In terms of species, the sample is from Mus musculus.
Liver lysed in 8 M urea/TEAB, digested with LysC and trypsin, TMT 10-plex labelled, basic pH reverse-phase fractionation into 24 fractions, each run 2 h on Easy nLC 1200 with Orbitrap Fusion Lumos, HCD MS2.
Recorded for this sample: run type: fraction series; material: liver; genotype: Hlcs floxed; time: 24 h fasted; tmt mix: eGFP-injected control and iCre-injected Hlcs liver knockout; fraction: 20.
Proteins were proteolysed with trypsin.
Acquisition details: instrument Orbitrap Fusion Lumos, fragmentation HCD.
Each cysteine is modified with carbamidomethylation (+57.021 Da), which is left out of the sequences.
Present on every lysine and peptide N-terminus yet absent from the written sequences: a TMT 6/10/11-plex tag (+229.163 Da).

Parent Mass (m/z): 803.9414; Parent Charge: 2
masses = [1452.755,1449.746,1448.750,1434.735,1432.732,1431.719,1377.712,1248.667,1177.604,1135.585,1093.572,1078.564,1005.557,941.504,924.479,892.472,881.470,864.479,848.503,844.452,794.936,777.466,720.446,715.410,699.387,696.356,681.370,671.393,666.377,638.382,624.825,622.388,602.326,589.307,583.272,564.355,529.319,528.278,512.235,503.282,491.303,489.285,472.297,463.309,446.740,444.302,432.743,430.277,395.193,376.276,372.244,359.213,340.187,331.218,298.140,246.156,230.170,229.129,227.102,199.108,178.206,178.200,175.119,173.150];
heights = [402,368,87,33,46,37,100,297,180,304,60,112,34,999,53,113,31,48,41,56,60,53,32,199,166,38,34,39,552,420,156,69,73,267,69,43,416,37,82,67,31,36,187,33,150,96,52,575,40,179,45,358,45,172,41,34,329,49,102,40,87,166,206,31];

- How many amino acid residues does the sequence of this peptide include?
  Length: 13 residues.

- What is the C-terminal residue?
  Arginine (R).

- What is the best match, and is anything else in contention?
  1) ELGHPEIGDAIAR (prob. 99%)

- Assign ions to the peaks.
  175.119: y1
199.108: int(PE-CO)
227.102: int(PE)
229.129: y2-NH3
230.170: tag ion
246.156: y2
331.218: a1
340.187: int(PEI)
359.213: b1
430.277: y4
444.302: a2
446.740: b6++
472.297: b2
503.282: b7++
512.235: int(PEIGD)
528.278: y5-NH3
529.319: b3
583.272: int(PEIGDA)
589.307: b9++
602.326: y6
624.825: b10++
638.382: a4
666.377: b4
681.370: b11++
715.410: y7
794.936: precursor-H2O++
844.452: y8
864.479: a6
892.472: b6
924.479: y9-NH3
941.504: y9
1005.557: b7
1078.564: y10
1135.585: y11
1177.604: b9
Apparently also in the isolation window: AAPTEPPEAPEATAAGGVTSK, 3+, precursor 804.10. Ions: b2 372.244, y1 376.276, y2 463.309, y3 564.355, b5 699.387, y5 720.446, y6 777.466, y7 848.503, b9 1093.572